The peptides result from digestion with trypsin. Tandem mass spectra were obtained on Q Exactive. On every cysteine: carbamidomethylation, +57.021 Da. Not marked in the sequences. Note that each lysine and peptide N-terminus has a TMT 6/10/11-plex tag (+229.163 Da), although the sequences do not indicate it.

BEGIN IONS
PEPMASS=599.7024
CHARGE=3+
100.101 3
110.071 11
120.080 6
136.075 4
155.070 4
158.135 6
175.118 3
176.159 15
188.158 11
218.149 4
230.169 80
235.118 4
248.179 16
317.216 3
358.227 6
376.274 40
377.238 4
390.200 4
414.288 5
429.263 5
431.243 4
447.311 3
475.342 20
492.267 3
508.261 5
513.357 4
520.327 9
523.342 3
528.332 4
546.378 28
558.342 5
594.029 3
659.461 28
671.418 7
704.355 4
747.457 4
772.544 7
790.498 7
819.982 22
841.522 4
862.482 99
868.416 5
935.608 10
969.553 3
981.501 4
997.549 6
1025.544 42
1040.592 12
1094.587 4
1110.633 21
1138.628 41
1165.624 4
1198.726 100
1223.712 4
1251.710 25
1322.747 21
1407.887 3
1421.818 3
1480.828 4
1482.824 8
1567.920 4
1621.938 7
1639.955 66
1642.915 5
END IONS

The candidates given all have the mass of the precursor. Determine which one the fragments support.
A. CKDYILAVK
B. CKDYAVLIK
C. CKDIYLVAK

A fits best. Ion matches (b and y): 15 for A, 9 for B and 12 for C.

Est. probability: 99%
Peak assignments: 136.08 -> immonium Y, 230.17 -> whole tag, 376.27 -> y1, 390.20 -> b1, 475.34 -> y2, 546.38 -> y3, 594.03 -> p-NH3³⁺, 659.46 -> y4, 747.46 -> b2, 772.54 -> y5, 862.48 -> b3, 935.61 -> y6, 997.55 -> a4, 1025.54 -> b4, 1110.63 -> a5, 1138.63 -> b5, 1223.71 -> a6, 1251.71 -> b6, 1322.75 -> b7, 1407.89 -> y8, 1421.82 -> b8